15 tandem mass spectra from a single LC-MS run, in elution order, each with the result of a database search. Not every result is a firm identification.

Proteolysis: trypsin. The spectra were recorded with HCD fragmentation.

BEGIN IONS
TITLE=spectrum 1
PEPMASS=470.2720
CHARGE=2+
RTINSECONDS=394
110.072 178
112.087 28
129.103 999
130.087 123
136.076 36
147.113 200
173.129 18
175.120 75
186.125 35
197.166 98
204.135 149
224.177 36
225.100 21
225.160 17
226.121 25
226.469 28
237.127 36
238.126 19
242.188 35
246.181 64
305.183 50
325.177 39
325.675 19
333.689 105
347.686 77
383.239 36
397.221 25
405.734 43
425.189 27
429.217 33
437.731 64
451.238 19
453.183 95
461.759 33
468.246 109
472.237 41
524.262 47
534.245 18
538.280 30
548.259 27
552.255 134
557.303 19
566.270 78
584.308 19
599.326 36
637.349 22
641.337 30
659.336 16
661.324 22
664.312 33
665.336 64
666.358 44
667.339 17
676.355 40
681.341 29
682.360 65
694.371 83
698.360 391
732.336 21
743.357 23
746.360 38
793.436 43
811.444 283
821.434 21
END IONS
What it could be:
1. KLGGNSHVK (prob. 99%)
Explained intensity: 58%
Fragment assignments:
110.072,H immonium
129.103,y1-H2O
130.087,y1-NH3
147.113,y1
224.177,b2-H2O
225.160,b2-NH3
242.188,b2
246.181,y2
347.686,b7²⁺
383.239,y3
397.221,b8²⁺
461.759,prec-NH3²⁺
557.303,b6
584.308,y5
641.337,y6
676.355,b7-H2O
681.341,y7-NH3
694.371,b7
698.360,y7
793.436,b8
811.444,y8

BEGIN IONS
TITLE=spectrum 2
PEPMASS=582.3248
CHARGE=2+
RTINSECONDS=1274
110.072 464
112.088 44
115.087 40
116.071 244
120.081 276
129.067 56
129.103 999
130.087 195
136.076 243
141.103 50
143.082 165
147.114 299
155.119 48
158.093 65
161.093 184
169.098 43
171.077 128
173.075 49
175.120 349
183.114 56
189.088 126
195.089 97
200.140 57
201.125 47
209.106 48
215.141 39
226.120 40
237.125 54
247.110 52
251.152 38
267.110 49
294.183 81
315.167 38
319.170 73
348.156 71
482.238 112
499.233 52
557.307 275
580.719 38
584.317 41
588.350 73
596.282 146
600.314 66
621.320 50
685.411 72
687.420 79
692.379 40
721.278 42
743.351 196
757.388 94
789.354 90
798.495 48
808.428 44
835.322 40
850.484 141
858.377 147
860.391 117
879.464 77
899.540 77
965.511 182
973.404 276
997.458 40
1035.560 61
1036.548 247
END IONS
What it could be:
1. KGVAATNDIFK (prob. 90%)
Explained intensity: 28%
Fragment assignments:
120.081,F immonium
129.103,y1-H2O
130.087,y1-NH3
147.114,y1
169.098,b2-NH3
294.183,y2
757.388,b8
808.428,y7
879.464,y8
1035.560,y10
Probably mixed in: STDDFNYGSR/2 at m/z 581.24, with y1 175.120, b2 189.088, y4 482.238, y5 596.282, y6 743.351, y7 858.377, y8 973.404

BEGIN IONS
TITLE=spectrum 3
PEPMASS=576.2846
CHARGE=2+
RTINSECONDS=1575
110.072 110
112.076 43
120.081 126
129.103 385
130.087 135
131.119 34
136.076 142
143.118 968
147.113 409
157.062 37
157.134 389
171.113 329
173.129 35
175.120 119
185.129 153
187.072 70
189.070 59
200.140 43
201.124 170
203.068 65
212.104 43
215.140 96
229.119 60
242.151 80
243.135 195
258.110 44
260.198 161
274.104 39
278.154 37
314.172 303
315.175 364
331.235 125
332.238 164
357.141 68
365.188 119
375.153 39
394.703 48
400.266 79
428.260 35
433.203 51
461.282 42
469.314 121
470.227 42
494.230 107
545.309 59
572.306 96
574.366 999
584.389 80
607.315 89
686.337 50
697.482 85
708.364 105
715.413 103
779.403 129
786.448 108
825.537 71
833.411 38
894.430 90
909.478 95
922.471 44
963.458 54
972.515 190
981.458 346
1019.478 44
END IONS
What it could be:
1. AVSDATIESMK (prob. 99%)
Explained intensity: 37%
Fragment assignments:
129.103,y1-H2O
130.087,y1-NH3
143.118,a2
147.113,y1
171.113,b2
274.104,internal-SDA
278.154,y2
365.188,y3
375.153,internal-SDAT
494.230,y4
607.315,y5
708.364,y6
779.403,y7
894.430,y8
963.458,y9-H2O
981.458,y9

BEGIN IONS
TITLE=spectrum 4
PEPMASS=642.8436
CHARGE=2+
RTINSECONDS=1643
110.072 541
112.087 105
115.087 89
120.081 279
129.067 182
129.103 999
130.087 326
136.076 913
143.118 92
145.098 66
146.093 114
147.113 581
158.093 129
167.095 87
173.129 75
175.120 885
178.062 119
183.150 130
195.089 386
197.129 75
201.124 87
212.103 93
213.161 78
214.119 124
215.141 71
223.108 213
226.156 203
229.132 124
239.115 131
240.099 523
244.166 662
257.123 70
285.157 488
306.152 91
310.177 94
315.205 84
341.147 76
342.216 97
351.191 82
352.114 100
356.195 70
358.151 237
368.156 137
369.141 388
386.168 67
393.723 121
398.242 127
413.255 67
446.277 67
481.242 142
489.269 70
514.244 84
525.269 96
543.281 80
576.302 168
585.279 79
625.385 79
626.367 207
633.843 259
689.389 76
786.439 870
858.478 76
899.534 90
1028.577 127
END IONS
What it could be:
1. QQELPLSSSAPK (prob. 99%)
Explained intensity: 46%
Fragment assignments:
129.103,y1-H2O
130.087,y1-NH3
147.113,y1
226.156,y2-H2O
229.132,a2
239.115,b2-H2O
240.099,b2-NH3
244.166,y2
257.123,b2
315.205,y3
368.156,b3-H2O
369.141,b3-NH3
386.168,b3
393.723,y8²⁺
481.242,b4-H2O
489.269,y5
543.281,internal-PLSSSA
576.302,y6
633.843,prec-H2O²⁺
689.389,y7
786.439,y8
1028.577,y10

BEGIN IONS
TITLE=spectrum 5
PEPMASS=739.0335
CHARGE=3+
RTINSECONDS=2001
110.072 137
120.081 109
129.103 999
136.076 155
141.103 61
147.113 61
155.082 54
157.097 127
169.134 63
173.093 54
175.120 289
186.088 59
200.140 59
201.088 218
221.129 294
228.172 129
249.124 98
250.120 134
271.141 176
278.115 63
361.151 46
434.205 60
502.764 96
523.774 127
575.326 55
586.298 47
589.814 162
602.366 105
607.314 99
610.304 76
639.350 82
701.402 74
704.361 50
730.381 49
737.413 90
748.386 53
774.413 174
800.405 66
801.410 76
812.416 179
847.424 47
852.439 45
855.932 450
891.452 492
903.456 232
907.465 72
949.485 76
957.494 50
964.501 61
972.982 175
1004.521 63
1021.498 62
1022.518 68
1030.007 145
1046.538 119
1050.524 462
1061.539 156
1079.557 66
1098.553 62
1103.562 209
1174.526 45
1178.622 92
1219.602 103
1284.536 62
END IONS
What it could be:
1. GVNYASGAAGIRDESGIHLGDR (prob. 90%)
Explained intensity: 45%
Fragment assignments:
110.072,H immonium
129.103,a2
136.076,Y immonium
157.097,b2
175.120,y1
250.120,internal-NY-CO
271.141,b3
278.115,internal-NY
434.205,b4
704.361,y13-NH3²⁺
748.386,y14²⁺
812.416,y16²⁺
847.424,y17-NH3²⁺
855.932,y17²⁺
891.452,y18²⁺
972.982,y19²⁺
1021.498,y20-NH3²⁺
1030.007,y20²⁺
Probably mixed in: AEVKFEGDTLVNR/2 at m/z 739.39, with b2 201.088, y5 602.366, y7 774.413, y8 903.456, y9 1050.524, y10 1178.622

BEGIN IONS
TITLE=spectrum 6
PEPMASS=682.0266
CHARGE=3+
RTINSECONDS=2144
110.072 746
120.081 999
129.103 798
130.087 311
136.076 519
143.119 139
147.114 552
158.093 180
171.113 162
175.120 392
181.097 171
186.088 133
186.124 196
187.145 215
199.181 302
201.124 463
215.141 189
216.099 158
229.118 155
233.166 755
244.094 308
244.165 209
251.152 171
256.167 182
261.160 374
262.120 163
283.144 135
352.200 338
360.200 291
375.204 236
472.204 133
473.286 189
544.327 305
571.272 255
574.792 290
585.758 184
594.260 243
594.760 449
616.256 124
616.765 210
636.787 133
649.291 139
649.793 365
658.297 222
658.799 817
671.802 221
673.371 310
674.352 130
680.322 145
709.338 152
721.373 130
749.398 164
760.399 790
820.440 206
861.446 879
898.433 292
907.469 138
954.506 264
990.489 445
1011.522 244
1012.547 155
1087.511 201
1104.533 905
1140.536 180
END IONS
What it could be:
1. RYSISAAAAAGAPPHFELSK (prob. 90%)
Explained intensity: 29%
Fragment assignments:
110.072,H immonium
120.081,F immonium
129.103,y1-H2O
130.087,y1-NH3
136.076,Y immonium
147.114,y1
375.204,b7²⁺
721.373,internal-PPHFEL
749.398,b7
760.399,y6
820.440,b8
954.506,y8
Probably mixed in: LFNETSEALGGAR/2 at m/z 682.84, with y1 175.120, b2 261.160, y4 360.200, y5 473.286, y7 673.371, y9 861.446, y10 990.489, y11 1104.533

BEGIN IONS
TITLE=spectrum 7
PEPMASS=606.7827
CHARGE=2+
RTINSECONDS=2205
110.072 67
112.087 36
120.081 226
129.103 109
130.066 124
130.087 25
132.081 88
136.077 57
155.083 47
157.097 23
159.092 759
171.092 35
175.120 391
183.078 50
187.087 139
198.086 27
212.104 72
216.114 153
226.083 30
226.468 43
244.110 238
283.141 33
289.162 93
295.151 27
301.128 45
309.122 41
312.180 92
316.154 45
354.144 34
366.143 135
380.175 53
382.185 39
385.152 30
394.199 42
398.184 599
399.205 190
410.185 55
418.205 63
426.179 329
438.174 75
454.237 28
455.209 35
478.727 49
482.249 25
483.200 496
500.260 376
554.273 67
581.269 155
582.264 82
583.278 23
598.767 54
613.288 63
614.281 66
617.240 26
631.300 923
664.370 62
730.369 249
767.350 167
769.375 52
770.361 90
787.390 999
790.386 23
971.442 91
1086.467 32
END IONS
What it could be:
1. (pyro)-QAGWGVMTSHR (prob. 99%)
Explained intensity: 74%
Fragment assignments:
110.072,H immonium
112.087,R-NH3 immonium
129.103,internal-GV-CO
155.083,a2
157.097,internal-GV
159.092,W immonium
175.120,y1
183.078,b2
212.104,a3
216.114,internal-GW-CO
244.110,internal-GW
295.151,y2-NH3
301.128,internal-GWG
312.180,y2
316.154,y5²⁺
382.185,y3-NH3
394.199,y7²⁺
398.184,a4
426.179,b4
478.727,y8-NH3²⁺
482.249,y4-H2O
483.200,b5
500.260,y4
554.273,a6
582.264,b6
613.288,y5-H2O
631.300,y5
730.369,y6
769.375,y7-H2O
770.361,y7-NH3
787.390,y7

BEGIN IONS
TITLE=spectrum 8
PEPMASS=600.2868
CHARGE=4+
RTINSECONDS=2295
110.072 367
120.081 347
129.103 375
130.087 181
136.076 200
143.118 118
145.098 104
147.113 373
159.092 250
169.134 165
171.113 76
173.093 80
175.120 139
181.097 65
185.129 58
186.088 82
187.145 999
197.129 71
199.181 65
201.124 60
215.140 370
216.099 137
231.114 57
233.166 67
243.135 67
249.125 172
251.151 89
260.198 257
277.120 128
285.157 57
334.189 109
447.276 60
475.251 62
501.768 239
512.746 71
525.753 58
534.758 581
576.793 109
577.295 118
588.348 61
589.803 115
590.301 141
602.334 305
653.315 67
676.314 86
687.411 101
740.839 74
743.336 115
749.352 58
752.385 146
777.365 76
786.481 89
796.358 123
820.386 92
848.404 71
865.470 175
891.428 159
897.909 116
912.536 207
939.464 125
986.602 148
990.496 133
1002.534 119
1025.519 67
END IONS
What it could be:
1. TLEFLWQEGHTAHATAEEAEK (prob. 90%)
Explained intensity: 39%
Fragment assignments:
110.072,H immonium
120.081,F immonium
129.103,y1-H2O
130.087,y1-NH3
147.113,y1
159.092,W immonium
187.145,a2
197.129,b2-H2O
215.140,b2
676.314,y6
740.839,y14²⁺
777.365,y7
796.358,y15-NH3²⁺
848.404,y8
897.909,y16²⁺

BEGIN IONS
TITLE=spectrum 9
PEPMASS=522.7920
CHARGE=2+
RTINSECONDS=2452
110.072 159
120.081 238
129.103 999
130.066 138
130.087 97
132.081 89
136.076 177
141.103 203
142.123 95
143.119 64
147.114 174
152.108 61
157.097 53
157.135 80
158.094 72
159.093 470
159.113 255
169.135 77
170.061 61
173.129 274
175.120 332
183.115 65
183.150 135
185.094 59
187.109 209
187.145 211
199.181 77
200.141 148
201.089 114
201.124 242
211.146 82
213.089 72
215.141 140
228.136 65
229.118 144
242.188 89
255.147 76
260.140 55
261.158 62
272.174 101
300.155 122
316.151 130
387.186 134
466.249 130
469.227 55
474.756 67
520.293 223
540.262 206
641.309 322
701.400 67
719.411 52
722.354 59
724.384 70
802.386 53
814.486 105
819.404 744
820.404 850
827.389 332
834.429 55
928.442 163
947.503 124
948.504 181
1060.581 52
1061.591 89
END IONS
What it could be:
1. IPDMTIINK (prob. 60%)
2. IPDMTLINK (prob. 25%)
The sequence fits with Ile and with Leu.
Fragment assignments, assuming the first:
129.103,y1-H2O
130.087,y1-NH3
147.114,y1
183.150,a2
211.146,b2
261.158,y2
466.249,y8²⁺
701.400,y6-H2O
719.411,y6
834.429,y7
Probably mixed in: LTWTAMYR/2 at m/z 521.26, with y1 175.120, b2 215.141, y3 469.227, y4 540.262, y5 641.309, y6 827.389, y7 928.442

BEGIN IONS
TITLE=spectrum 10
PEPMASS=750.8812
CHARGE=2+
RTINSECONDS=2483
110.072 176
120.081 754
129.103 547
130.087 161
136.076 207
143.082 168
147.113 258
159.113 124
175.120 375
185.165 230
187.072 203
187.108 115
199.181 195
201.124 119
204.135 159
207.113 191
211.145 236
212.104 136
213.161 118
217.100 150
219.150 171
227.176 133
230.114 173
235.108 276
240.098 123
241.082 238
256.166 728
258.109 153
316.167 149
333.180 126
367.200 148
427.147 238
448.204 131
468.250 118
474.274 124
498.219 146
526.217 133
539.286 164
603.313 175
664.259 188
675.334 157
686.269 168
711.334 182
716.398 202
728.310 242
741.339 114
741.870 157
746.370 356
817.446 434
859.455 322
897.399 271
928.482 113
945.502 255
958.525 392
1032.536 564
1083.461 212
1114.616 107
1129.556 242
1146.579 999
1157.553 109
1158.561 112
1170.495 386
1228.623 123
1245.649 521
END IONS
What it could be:
1. QEEGVVIANLDADK (prob. 99%)
Explained intensity: 29%
Fragment assignments:
129.103,y1-H2O
130.087,y1-NH3
147.113,y1
230.114,a2
240.098,b2-H2O
241.082,b2-NH3
256.166,internal-GVV
258.109,b2
333.180,y3
427.147,b4-NH3
448.204,y4
526.217,b5-NH3
675.334,y6
746.370,y7
859.455,y8
958.525,y9
1114.616,y11

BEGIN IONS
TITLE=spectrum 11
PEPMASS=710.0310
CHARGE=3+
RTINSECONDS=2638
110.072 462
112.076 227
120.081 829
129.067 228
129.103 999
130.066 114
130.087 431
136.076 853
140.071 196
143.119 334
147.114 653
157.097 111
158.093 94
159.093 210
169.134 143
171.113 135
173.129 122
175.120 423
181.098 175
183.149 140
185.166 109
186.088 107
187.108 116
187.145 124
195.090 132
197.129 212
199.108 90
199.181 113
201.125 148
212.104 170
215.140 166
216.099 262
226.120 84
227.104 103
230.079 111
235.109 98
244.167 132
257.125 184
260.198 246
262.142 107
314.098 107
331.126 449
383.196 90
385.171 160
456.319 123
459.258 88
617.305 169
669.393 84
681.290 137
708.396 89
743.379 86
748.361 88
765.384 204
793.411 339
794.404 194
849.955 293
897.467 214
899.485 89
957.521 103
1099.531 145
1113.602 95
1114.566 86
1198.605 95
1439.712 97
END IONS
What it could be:
1. TNDVLTEEIQERDEPVLK (prob. 90%)
Explained intensity: 31%
Fragment assignments:
129.103,y1-H2O
130.087,y1-NH3
147.114,y1
216.099,b2
260.198,y2
314.098,b3-NH3
331.126,b3
456.319,y4
793.411,y13²⁺
849.955,y14²⁺
899.485,y15²⁺
1113.602,y9

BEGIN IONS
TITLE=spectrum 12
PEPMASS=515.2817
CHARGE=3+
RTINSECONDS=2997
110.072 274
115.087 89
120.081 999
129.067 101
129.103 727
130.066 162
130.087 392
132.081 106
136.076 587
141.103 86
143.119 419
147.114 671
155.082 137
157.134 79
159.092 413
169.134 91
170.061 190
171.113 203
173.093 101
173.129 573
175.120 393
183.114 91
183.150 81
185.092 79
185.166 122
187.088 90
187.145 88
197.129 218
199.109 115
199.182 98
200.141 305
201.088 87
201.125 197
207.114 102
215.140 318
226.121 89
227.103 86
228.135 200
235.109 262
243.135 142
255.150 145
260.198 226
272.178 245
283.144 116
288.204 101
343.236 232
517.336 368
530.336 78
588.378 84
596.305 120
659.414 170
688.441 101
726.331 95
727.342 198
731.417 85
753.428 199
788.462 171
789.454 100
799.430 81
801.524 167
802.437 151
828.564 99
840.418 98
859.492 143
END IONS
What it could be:
1. ELATQAAAEANTLLK (prob. 99%)
Explained intensity: 25%
Fragment assignments:
129.103,y1-H2O
130.087,y1-NH3
147.114,y1
187.145,y3²⁺
215.140,a2
243.135,b2
260.198,y2
588.378,y5
596.305,b6-H2O
659.414,y6
788.462,y7
859.492,y8

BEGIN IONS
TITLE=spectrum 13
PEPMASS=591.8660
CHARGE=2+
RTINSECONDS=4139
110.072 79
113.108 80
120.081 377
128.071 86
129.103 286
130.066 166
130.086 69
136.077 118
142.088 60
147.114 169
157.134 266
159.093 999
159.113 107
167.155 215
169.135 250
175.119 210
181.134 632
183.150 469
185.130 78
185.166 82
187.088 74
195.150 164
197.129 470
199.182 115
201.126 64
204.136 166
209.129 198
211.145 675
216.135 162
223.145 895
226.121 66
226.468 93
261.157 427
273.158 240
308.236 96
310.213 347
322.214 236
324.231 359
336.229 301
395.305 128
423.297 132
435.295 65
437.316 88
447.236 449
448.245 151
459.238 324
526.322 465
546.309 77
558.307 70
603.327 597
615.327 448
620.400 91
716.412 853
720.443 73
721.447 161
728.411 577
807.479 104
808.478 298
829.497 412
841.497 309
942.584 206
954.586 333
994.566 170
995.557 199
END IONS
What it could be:
1. VPLILSIWGGK (prob. 99%)
Explained intensity: 26% | From protein: Ribulose bisphosphate carboxylase/oxygenase activase, chloroplastic (A0A144KR50)
Fragment assignments:
129.103,y1-H2O
130.086,y1-NH3
147.114,y1
159.093,W immonium
169.135,a2
197.129,b2
204.136,y2
261.157,y3
310.213,b3
324.231,internal-PLI
395.305,a4
423.297,b4
437.316,internal-PLIL
447.236,y4

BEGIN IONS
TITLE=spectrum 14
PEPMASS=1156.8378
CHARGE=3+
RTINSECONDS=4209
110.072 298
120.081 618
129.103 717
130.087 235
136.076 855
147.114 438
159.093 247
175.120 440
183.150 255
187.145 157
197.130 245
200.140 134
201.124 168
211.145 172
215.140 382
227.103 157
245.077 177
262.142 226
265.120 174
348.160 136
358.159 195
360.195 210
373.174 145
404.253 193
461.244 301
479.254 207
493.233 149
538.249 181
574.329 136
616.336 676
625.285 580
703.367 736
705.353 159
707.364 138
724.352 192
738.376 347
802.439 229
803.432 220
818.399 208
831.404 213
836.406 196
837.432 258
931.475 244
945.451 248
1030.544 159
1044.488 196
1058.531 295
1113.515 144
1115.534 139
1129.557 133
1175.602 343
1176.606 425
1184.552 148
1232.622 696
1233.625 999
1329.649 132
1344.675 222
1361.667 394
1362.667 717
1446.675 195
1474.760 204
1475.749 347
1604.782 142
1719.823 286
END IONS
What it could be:
1. SDFREPVNIGSDEMVSMNEM(ox)AEM(ox)VLSFEDK (prob. 30%)
2. SDFREPVNIGSDEM(ox)VSMNEMAEM(ox)VLSFEDK (prob. 30%)
3. SDFREPVNIGSDEMVSM(ox)NEMAEM(ox)VLSFEDK (prob. 30%)
These differ only in where the modification sits.
Fragment assignments, assuming the first:
120.081,F immonium
129.103,y1-H2O
130.087,y1-NH3
147.114,y1
262.142,y2
358.159,b6-NH3²⁺
360.195,internal-M(ox)VL
373.174,y3-H2O
538.249,y4
625.285,y5
738.376,y6
831.404,b7
837.432,y7
945.451,b8
1058.531,b9
1113.515,y9
1115.534,b10
1184.552,y10
1446.675,b13
Probably mixed in: LTYTLDEIEGPFEVSPDGTVK/2 at m/z 1155.57, with b2 215.140, y4 404.253, b4 479.254, y6 616.336, y7 703.367, b6 707.364, y8 802.439, b7 836.406, y9 931.475, y11 1175.602, y12 1232.622, y13 1361.667

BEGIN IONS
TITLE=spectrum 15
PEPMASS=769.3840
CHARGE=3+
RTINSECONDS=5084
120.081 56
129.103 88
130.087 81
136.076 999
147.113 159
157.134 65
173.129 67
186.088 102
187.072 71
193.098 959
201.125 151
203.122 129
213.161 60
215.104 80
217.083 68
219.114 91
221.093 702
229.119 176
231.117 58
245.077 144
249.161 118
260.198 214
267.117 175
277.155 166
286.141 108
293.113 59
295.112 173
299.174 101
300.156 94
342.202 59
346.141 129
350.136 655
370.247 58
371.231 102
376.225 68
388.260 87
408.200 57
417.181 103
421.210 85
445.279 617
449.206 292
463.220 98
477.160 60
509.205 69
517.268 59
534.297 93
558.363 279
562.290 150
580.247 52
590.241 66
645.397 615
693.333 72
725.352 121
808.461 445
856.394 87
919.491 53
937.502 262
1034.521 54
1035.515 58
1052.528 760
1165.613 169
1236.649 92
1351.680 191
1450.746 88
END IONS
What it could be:
1. GYEVLYMVDAIDEYSIGQLK (prob. 99%)
Explained intensity: 94%
Fragment assignments:
129.103,y1-H2O
130.087,y1-NH3
136.076,Y immonium
147.113,y1
173.129,internal-SI-CO
186.088,internal-GQ
187.072,internal-DA
193.098,a2
201.125,internal-SI
203.122,internal-MV-CO
213.161,internal-VL
215.104,internal-VD
217.083,internal-DE-CO
221.093,b2
229.119,internal-EV
231.117,internal-MV
245.077,internal-DE
249.161,internal-LY-CO
260.198,y2
267.117,internal-YM-CO
277.155,internal-LY
286.141,internal-VDA
293.113,internal-YE
295.112,internal-YM
299.174,internal-IGQ
300.156,internal-DAI
342.202,internal-EVL
346.141,internal-MVD
350.136,b3
370.247,y3-H2O
371.231,y3-NH3
376.225,internal-VLY
388.260,y3
408.200,internal-LYM
417.181,internal-MVDA
421.210,a4
445.279,y4
449.206,b4
509.205,internal-YMVD
534.297,a5
558.363,y5
562.290,b5
645.397,y6
725.352,b6
808.461,y7
856.394,b7
919.491,y8-H2O
937.502,y8
1034.521,y9-H2O
1052.528,y9
1165.613,y10
1236.649,y11
1351.680,y12
1450.746,y13